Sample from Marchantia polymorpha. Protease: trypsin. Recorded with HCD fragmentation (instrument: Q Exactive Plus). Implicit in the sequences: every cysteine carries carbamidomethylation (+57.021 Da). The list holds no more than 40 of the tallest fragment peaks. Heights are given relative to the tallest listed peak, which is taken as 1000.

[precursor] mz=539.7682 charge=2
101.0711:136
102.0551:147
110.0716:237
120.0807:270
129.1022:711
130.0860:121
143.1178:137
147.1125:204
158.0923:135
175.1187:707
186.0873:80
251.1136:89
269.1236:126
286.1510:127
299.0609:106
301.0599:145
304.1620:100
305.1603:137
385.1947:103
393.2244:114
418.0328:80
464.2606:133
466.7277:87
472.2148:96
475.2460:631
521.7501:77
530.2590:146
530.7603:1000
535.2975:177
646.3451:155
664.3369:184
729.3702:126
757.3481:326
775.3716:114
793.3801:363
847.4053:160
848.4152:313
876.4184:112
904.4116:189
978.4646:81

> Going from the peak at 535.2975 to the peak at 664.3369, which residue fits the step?
The residue matching the gap of 129.0394 is glutamate (E), residue mass 129.0426.

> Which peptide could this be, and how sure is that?
EREEAAAFR, very strong

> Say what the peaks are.
y1+ 175.1187
y3+ 393.2244
y4+ 464.2606
y5+ 535.2975
y6+ 664.3369
y7+ 793.3801
y8++ 475.2460
b2+ 286.1510
b7+ 757.3481
b8+ 904.4116
y1-NH3+ 158.0923
y2-NH3+ 305.1603
y7-H2O+ 775.3716
y8-NH3++ 466.7277
b2-NH3+ 269.1236
a1+ 102.0551
a8+ 876.4184
p-H2O++ 530.7603
imm(F) 120.0807